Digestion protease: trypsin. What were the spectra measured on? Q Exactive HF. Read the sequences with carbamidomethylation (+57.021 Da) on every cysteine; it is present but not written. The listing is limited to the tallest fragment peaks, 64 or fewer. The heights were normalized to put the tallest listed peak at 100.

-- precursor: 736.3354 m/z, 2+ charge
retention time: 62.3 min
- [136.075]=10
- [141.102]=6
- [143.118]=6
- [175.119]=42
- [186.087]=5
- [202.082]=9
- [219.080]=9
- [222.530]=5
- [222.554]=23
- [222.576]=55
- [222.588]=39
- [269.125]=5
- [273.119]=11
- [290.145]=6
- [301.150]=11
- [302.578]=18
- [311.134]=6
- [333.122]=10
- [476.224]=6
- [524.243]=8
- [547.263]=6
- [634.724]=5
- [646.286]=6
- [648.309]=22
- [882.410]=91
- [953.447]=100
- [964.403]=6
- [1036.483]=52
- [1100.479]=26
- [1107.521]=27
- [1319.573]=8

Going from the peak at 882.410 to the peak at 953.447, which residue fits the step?
That is a gap of 71.037, so it matches alanine (A) (residue mass 71.037).

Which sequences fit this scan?
VSNAM[Oxidation]AFSTAWDR
Conf.: 0.99

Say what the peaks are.
175.119 → y1
186.087 → int(NA)
202.082 → int(SN)
219.080 → int(AM[Oxidation])
273.119 → y2-NH3
290.145 → y2
301.150 → b3
333.122 → int(NAM[Oxidation])
476.224 → y3
547.263 → y4
648.309 → y5
882.410 → y7
953.447 → y8
1036.483 → y9-CH4SO
1100.479 → y9
1107.521 → y10-CH4SO

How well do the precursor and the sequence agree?
The theoretical value, m/z 736.3354, yields a relative error of +0.1 ppm.

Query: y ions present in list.
y1, y2, y3, y4, y5, y7, y8 and y9.

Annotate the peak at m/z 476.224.
The ion y3 accounts for m/z 476.224: the last 3 residues (WDR), charge 1+.